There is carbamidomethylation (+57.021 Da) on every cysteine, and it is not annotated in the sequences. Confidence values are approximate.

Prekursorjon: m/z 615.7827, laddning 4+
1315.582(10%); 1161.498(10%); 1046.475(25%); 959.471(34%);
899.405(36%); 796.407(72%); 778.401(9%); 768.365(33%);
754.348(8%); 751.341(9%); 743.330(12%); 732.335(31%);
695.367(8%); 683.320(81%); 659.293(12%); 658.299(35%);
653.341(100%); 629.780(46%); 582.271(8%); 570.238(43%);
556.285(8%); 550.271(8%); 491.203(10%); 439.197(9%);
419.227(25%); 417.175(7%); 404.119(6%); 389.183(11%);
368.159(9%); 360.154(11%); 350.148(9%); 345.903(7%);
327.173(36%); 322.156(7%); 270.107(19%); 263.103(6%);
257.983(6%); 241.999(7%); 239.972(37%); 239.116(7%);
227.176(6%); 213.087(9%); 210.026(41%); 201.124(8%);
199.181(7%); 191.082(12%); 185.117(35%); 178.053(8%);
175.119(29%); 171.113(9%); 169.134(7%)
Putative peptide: THEAMLLYWGPDFMDPHSNAK (very strong, 99%)
Share of listed intensity explained: 67%
Bonds covered: 16 of 20
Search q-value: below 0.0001
Neutral mass: 2459.102 Da
Marked peaks:
419.227  y4+
556.285  y5+
653.341  y6+
327.173  y6++
768.365  y7+
899.405  y8+
1046.475  y9+
1161.498  y10+
629.780  y11++
1315.582  y12+
658.299  y12++
751.341  y13++
239.116  b2+
368.159  b3+
439.197  b4+
570.238  b5+
683.320  b6+
796.407  b7+
959.471  b8+
201.124  y2-NH3+
350.148  b3-H2O+
778.401  b7-H2O+
199.181  int(LL-CO)
213.087  int(PD)
227.176  int(LL)
263.103  int(DF)
360.154  int(PDF)

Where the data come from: Proteins were digested with trypsin. Mass spectrometer used: Q Exactive.